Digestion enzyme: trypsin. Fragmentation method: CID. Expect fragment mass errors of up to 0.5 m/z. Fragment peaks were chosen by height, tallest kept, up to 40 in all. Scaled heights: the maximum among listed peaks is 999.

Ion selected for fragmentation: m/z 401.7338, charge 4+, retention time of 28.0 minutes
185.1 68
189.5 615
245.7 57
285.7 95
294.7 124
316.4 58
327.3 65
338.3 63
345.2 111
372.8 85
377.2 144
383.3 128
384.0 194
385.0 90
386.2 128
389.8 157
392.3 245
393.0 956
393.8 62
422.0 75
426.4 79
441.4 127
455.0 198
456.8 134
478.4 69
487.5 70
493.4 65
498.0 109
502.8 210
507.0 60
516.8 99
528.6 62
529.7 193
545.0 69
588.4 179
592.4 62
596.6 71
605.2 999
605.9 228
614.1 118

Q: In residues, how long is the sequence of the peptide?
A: It contains 14 residues.

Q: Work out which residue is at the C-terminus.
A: R (arginine).

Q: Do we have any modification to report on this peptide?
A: Yes. Mods: a heavy SILAC label on K13 and a heavy SILAC label on R14.

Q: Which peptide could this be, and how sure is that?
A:
  QLVNHGHILVDGK[Label:13C(6)15N(2)]R[Label:13C(6)15N(4)] [98%]

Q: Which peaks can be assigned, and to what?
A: y1+ at 185.1, y3++ at 189.5, y4+ at 493.4, y8++ at 478.4, b11++ at 614.1, b8-H2O++ at 441.4

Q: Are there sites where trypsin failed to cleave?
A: There are none.